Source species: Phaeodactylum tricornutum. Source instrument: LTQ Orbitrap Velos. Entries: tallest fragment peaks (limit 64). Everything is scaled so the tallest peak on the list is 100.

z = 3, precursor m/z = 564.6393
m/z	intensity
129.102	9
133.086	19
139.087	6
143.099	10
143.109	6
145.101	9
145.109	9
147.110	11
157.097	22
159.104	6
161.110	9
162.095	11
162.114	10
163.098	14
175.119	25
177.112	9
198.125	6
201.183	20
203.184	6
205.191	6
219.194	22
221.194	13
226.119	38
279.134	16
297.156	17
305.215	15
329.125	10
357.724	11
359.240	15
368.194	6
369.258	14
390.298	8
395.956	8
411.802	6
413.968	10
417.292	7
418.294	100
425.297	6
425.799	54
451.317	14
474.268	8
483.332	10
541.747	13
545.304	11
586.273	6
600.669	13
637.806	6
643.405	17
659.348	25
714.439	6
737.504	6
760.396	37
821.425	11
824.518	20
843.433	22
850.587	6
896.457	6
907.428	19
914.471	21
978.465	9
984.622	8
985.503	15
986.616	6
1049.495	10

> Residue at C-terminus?
Arginine (R)

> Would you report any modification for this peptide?
Yes, namely an iTRAQ 8-plex tag on the N-terminus and oxidation on M6.

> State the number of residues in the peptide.
13 residues.

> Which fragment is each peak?
y1 (175.119), PQA internal (297.156), whole tag (305.215), y3 (359.240), PQAA internal (368.194), a1 (390.298), b1 (418.294), y4 (474.268), y5 (545.304), y12^2+ (637.806), b3 (643.405), y6 (659.348), b4 (714.439), y7 (760.396), y8-CH4SO (843.433), y8 (907.428), y9-CH4SO (914.471), y9 (978.465), y10-CH4SO (985.503), y10 (1049.495)

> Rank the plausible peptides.
1. (itraq8)-IPQAAM(ox)TNADLAR (prob. 99%)

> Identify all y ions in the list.
y1, y3, y4, y5, y6, y7, y8, y9, y10 and y12.

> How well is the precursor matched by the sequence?
Theory gives m/z 564.6399; the error is then -1.1 ppm.

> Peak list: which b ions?
b1, b3 and b4.